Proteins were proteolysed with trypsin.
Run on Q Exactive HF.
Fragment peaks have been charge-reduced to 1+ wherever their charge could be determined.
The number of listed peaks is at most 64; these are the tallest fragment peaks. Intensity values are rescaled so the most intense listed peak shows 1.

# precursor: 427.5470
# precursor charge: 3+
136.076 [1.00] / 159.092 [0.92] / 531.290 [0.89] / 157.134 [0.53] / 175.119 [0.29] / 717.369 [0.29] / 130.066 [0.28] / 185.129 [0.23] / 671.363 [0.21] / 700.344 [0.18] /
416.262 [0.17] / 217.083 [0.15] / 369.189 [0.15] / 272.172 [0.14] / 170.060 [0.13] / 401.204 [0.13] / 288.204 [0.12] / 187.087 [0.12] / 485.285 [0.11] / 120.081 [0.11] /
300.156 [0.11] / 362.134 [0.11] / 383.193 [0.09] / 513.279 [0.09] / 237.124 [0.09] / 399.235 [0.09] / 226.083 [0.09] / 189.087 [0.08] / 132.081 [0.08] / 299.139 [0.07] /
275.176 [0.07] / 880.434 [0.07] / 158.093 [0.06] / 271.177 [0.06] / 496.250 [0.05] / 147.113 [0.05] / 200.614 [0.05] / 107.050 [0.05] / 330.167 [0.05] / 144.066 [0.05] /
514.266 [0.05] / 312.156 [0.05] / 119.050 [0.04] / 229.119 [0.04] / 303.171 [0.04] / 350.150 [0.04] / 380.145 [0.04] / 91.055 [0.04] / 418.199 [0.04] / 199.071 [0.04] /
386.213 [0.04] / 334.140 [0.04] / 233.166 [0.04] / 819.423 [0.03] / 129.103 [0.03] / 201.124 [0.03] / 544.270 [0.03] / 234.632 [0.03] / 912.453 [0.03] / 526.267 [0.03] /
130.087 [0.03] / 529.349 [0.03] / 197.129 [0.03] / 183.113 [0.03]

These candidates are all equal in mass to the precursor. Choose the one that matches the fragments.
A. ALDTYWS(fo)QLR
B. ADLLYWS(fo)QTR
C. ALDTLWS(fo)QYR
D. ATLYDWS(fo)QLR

It's A: ALDTYWS(fo)QLR. How many b and y ions match? 9 for A, 2 for B, 5 for C and 5 for D.

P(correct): 90%
Assigned peaks: {"136.076": "immonium Y", "159.092": "immonium W", "531.290": "y_4", "157.134": "a_2", "175.119": "y_1", "717.369": "y_5", "185.129": "b_2", "700.344": "y_5-NH3", "416.262": "y_3", "217.083": "internal DT", "401.204": "b_4", "288.204": "y_2", "300.156": "b_3", "362.134": "internal DTY-H2O", "383.193": "b_4-H2O", "513.279": "y_4-H2O", "399.235": "y_3-NH3", "189.087": "internal DT-CO", "880.434": "y_6", "158.093": "y_1-NH3", "271.177": "y_2-NH3", "330.167": "internal LDT", "514.266": "y_4-NH3", "312.156": "internal LDT-H2O", "229.119": "internal LD", "350.150": "internal YW", "380.145": "internal DTY", "199.071": "internal DT-H2O", "201.124": "internal LD-CO"}